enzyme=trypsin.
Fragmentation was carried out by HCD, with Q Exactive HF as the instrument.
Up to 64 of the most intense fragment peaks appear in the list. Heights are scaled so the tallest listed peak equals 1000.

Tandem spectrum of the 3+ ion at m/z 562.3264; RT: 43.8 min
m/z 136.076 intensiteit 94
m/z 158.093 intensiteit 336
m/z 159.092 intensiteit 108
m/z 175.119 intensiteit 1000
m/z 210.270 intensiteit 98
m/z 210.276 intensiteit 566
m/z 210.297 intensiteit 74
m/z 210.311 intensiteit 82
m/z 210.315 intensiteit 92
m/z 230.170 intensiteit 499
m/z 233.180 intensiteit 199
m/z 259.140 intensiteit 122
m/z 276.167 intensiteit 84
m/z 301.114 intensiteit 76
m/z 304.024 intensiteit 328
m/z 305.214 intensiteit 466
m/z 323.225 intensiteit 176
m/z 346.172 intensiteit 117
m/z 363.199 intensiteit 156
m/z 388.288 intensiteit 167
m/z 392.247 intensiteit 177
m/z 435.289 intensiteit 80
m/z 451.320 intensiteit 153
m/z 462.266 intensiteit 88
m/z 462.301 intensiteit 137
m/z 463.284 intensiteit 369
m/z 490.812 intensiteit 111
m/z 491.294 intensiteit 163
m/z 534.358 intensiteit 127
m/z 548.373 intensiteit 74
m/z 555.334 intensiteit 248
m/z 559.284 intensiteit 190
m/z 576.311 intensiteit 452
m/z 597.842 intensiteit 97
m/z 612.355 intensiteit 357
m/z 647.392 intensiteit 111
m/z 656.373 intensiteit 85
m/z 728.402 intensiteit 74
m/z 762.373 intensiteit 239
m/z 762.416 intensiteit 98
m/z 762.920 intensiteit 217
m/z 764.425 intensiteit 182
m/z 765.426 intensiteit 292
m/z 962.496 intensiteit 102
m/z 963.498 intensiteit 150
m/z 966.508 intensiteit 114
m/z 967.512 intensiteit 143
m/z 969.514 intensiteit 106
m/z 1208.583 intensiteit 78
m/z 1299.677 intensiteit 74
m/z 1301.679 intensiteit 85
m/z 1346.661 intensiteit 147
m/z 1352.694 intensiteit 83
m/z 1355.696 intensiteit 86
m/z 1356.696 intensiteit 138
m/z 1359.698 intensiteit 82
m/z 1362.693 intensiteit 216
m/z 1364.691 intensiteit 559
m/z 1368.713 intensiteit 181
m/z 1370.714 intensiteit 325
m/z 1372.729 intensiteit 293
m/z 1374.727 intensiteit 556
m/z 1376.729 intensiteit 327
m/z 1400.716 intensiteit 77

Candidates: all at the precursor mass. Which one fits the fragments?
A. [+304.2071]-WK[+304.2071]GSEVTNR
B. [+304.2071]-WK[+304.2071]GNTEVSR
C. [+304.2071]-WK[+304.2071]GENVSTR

C. Matched b and y ion counts: 6 for A, 6 for B and 12 for C.

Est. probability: 0.99
Peak annotations: y_1-NH3 = 158.093, immonium W = 159.092, y_1 = 175.119, y_2-NH3 = 259.140, y_2 = 276.167, internal GEN = 301.114, tag ion = 305.214, y_3-NH3 = 346.172, y_3 = 363.199, y_4 = 462.266, b_2^2 = 462.301, b_3^2 = 490.812, b_1 = 491.294, b_4^2 = 555.334, y_5-NH3 = 559.284, y_5 = 576.311, y_8^2 = 597.842, b_5^2 = 612.355, y_7 = 762.373